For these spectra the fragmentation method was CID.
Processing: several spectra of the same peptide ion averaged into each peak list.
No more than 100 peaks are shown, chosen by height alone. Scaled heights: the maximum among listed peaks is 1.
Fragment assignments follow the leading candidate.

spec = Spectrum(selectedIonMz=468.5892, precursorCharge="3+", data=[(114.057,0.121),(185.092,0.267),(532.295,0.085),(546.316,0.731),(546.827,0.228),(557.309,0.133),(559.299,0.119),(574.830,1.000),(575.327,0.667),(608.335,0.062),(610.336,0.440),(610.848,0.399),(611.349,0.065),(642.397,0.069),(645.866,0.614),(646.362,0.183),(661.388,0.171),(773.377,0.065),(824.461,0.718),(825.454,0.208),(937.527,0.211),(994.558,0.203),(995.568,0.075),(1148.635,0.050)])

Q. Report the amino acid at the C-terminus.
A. That is lysine (K).

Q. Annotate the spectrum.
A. 661.388 y(6), 824.461 y(7) +Y, 937.527 y(8) +L, 994.558 y(9) +G, 546.316 y(10)++ +P, 1148.635 y(11) +G, 574.830 y(11)++, 610.336 y(12)++ +A, 645.866 y(13)++ +A, 114.057 b(1) +(ac)-A, 185.092 b(2) +A, 557.309 y(5)-NH3, 546.827 y(10)++ M+1, 575.327 y(11)++ M+1, 610.848 y(12)++ M+1, 611.349 y(12)++ M+2, 646.362 y(13)++ M+1, 825.454 y(7) M+1, 995.568 y(9) M+1

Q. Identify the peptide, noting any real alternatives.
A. (ac)-AAAGPGLYSEIGKK
Match confidence: confident, 99%

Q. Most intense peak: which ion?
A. m/z 574.830, ion y(11)++, the last 11 residues (GPGLYSEIGKK), charge 2+.

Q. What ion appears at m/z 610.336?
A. Ion y(12)++ is the peak at m/z 610.336: the last 12 residues (AGPGLYSEIGKK), charge 2+.

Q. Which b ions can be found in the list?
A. b1 and b2.